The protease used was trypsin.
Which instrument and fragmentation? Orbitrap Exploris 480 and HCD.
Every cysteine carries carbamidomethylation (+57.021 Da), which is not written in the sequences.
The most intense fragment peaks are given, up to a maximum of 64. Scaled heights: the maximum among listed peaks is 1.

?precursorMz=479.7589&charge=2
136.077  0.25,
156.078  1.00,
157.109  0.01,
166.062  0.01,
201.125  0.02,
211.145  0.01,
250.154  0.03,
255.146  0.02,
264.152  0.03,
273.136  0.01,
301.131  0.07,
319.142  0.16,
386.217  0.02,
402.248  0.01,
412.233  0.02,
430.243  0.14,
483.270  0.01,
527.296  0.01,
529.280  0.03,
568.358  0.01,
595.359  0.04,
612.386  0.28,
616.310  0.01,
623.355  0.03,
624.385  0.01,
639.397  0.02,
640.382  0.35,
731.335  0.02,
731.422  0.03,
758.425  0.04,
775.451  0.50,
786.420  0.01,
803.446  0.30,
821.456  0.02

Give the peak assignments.
156.078 → y1 +H
319.142 → y2 +Y
529.280 → y4 +PL
430.243 → b4
527.296 → b5 +P
264.152 → b5²⁺
640.382 → b6 +L
803.446 → b7 +Y
301.131 → y2-H2O
412.233 → b4-H2O
255.146 → b5-H2O²⁺
623.355 → b6-NH3
786.420 → b7-NH3
402.248 → a4
612.386 → a6
775.451 → a7
211.145 → internal PL
136.077 → Imm-Y

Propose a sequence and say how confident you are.
RATTPLYH
Match confidence: fairly high

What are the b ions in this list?
b4, b5, b6 and b7.